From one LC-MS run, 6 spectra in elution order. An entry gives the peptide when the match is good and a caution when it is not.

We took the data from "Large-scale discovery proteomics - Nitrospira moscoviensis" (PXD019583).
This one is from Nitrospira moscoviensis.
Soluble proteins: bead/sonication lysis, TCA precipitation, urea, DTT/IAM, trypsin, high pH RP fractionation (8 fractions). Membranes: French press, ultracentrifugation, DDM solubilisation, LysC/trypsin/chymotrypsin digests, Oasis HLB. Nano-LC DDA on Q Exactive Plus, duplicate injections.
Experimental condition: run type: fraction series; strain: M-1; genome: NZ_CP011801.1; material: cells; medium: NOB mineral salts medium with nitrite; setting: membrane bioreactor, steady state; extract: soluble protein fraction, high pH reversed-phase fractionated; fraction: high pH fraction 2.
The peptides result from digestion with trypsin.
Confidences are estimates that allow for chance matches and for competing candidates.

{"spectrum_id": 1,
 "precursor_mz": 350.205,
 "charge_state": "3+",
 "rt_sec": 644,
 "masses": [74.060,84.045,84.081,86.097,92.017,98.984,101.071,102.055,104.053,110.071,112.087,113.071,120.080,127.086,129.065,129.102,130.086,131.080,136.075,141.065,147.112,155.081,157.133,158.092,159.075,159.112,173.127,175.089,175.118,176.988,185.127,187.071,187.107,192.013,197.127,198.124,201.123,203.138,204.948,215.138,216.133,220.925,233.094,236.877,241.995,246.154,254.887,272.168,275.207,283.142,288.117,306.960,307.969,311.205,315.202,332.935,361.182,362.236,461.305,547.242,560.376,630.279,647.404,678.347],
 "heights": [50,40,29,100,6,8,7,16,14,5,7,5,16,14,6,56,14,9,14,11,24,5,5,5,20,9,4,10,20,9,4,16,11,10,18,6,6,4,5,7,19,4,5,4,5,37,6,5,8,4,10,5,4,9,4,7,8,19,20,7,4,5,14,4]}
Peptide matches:
- TGEISVVSKK with an M+1 precursor (prob. 99%)
Protein's organism: Nitrospira moscoviensis
Order not fixed by the main ion series: T1-G2
Explained peaks: y1^2+ 74.06; imm. E-H2O 84.05; imm. K-NH3 84.08; imm. L/I 86.10; imm. E 102.06; y1-H2O 129.10; y1-NH3 130.09; a2 131.08; b2-H2O 141.07; y1 147.11; b2 159.08; y2 275.21; b3 288.12; y6-H2O^2+ 315.20; y3 362.24; y4 461.31; y5 560.38; y6 647.40

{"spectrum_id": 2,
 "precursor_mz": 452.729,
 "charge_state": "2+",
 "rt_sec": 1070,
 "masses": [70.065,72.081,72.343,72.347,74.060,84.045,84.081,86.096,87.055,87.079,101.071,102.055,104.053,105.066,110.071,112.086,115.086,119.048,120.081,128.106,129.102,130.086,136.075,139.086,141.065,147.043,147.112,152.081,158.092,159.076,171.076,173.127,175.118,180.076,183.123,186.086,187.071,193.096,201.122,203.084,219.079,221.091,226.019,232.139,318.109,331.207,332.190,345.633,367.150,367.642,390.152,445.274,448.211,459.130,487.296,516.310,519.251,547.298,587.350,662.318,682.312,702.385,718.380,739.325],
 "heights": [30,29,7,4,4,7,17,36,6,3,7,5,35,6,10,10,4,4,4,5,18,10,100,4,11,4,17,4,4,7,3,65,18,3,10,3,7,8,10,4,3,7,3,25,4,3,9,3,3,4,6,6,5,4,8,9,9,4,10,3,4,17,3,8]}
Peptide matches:
- ADMAAIGQK (prob. 90%)
Protein's organism: Nitrospira moscoviensis
Order not fixed by the main ion series: A1-D2, G7-Q8
Explained peaks: imm. Q-NH3 84.05; imm. K-NH3 84.08; imm. L/I 86.10; imm. Q 101.07; imm. M 104.05; y1-H2O 129.10; y1-NH3 130.09; y1 147.11; a2 159.08; b2 187.07; b3 318.11; y3 332.19; y4 445.27; y5 516.31; y6 587.35; y7 718.38

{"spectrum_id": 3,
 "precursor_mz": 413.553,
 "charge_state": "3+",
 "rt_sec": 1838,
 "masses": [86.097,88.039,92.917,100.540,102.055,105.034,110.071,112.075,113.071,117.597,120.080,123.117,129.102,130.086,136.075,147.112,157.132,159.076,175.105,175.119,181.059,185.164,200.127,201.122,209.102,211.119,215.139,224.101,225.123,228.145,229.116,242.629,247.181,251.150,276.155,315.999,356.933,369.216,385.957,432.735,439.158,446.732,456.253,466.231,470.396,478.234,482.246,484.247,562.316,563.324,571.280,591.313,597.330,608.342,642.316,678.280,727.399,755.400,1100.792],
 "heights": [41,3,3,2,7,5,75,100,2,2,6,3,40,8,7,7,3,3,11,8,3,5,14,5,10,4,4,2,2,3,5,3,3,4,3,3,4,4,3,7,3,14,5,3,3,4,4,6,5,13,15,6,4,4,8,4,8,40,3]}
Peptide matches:
- ARVEDALHAT[Formyl]K (prob. 90%)
Protein's organism: Nitrospira moscoviensis
Order not fixed by the main ion series: A1-R2, V3-E4
Explained peaks: imm. L/I 86.10; imm. D 88.04; imm. E 102.06; imm. H 110.07; y1-H2O 129.10; y1-NH3 130.09; y1 147.11; int. VE-CO 201.12; int. HA 209.10; b2-NH3 211.12; b2 228.15; int. VE 229.12; y4^2+ 242.63; int. LH 251.15; y2 276.16; b8^2+ 446.73; b4 456.25; b9^2+ 482.25; y4 484.25; b5 571.28; y5 597.33; b6 642.32; b7 755.40

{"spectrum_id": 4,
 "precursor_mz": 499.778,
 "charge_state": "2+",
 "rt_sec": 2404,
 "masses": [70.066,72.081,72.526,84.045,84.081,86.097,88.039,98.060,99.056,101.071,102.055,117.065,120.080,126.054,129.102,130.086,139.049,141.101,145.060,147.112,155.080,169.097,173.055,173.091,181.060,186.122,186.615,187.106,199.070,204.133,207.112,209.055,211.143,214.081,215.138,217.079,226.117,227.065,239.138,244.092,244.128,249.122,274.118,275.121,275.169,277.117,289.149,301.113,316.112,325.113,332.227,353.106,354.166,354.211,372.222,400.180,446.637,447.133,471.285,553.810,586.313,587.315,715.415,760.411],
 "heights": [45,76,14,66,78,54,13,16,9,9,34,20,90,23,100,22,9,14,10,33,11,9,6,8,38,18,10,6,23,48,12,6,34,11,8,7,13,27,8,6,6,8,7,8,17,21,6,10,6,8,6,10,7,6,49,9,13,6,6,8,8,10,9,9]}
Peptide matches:
- [Formyl]-PLDAELGKK (prob. 30%)
- something unlisted (prob. 70%)
Explained peaks: imm. P 70.07; imm. E-H2O 84.05; imm. K-NH3 84.08; imm. L/I 86.10; imm. D 88.04; a1 98.06; imm. E 102.06; b1 126.05; y1-H2O 129.10; y1-NH3 130.09; y1 147.11; a2 211.14; b2 239.14; y3 332.23; b3 354.17; y7 760.41

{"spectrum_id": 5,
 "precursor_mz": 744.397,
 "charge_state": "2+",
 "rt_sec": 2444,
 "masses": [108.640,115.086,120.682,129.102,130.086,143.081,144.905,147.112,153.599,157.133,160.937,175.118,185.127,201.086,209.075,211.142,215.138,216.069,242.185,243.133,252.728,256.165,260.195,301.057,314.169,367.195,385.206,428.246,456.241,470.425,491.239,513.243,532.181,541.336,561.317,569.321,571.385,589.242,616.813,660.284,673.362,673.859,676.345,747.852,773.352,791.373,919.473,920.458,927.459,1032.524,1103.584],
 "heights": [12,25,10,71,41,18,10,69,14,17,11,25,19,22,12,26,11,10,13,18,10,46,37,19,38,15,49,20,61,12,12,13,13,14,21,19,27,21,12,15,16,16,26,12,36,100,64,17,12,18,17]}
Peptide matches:
- AALEAIKN[Deamidated]DTEALK (prob. 99%)
Protein's organism: Nitrospira moscoviensis
Order not fixed by the main ion series: T10-A12
Explained peaks: a2 115.09; y1-H2O 129.10; y1-NH3 130.09; b2 143.08; y1 147.11; int. AL-CO 157.13; int. AL 185.13; int. EA 201.09; int. LE-CO 215.14; y2-H2O 242.19; int. LE 243.13; b3 256.17; y2 260.20; int. ALE 314.17; b4-H2O 367.20; b4 385.21; a5 428.25; b5 456.24; y5 561.32; b6 569.32; y11^2+ 616.81; y12^2+ 673.36; y12^2+ M+1 673.86; y6 676.35; y7-H2O 773.35; y7 791.37; y8 919.47; b9 927.46; y10 1103.58

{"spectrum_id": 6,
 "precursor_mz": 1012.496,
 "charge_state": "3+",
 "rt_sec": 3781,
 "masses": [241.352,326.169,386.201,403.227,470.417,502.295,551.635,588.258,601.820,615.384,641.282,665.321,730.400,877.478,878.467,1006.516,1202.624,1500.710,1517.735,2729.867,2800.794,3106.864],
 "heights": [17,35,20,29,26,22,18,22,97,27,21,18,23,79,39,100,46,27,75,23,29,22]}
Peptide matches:
- LSQVHGDFHPYN[Deamidated]VLFRTGTEFSVLDR (prob. 30%)
- LSQ[Deamidated]VHGDFHPYNVLFRTGTEFSVLDR (prob. 10%)
- LSQVHGDFHPYNVLFRTGTEFSVLDR with an M+1 precursor (prob. 5%)
- something unlisted (prob. 55%)
Explained peaks (first sequence): y3-NH3 386.20; y3 403.23; y4 502.30; p-H2O^3+ 1006.52